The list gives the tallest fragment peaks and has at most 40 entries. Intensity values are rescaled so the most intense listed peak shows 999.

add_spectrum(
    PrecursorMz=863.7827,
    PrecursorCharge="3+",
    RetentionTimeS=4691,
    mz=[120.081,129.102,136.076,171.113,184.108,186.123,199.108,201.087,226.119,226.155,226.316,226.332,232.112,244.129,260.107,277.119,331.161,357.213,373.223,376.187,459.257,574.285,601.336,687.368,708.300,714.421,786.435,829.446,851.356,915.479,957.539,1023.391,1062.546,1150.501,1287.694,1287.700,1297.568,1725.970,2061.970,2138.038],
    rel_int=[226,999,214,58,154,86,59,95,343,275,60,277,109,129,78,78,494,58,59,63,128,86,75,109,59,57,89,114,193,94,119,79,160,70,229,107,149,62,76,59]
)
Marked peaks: y1-H2O at 129.102, b2 at 201.087, y3-NH3 at 357.213
Proposed sequence: AEVSELKSSDLEEELKNVTNNLK - uncertain, 60%
Precursor neutral mass: 2588.326 Da

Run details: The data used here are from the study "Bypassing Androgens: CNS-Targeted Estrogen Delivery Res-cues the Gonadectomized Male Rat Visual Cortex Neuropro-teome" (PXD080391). The sample material stems from Rattus norvegicus. Conditions of this sample: strain: Brown Norway; material: visual cortex. Cleavage enzyme: trypsin. The mass spectrometer used for acquisition was Orbitrap Exploris 480.